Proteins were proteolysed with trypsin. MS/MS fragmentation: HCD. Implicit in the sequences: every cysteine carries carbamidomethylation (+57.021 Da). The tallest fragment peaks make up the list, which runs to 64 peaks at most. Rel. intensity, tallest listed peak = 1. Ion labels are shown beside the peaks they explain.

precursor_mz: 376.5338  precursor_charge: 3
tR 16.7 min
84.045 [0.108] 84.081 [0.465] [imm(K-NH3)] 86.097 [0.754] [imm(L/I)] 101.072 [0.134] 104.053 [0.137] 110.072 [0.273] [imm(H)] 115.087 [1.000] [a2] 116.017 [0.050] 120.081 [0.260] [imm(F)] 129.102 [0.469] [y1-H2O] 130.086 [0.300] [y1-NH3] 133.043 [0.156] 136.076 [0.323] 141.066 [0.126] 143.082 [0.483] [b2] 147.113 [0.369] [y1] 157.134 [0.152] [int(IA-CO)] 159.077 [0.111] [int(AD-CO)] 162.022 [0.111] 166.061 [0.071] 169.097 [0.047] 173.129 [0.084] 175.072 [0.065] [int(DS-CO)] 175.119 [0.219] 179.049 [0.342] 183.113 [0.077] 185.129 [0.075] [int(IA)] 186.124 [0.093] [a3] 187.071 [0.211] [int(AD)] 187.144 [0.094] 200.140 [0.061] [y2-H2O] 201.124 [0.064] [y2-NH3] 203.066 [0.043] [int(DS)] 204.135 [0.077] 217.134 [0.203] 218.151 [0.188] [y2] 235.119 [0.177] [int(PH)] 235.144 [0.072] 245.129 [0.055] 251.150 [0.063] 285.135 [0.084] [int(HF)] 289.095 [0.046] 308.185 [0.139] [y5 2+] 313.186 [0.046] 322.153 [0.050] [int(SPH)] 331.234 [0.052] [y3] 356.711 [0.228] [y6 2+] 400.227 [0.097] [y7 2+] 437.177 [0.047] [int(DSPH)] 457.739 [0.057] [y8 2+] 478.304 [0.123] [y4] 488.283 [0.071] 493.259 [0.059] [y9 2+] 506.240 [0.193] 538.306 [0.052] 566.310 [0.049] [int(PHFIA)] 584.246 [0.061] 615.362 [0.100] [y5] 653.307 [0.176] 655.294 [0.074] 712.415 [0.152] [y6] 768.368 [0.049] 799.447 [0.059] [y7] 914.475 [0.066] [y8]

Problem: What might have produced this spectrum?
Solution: AAADSPHFIAK (firm, 99%)

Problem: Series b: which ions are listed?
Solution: b2.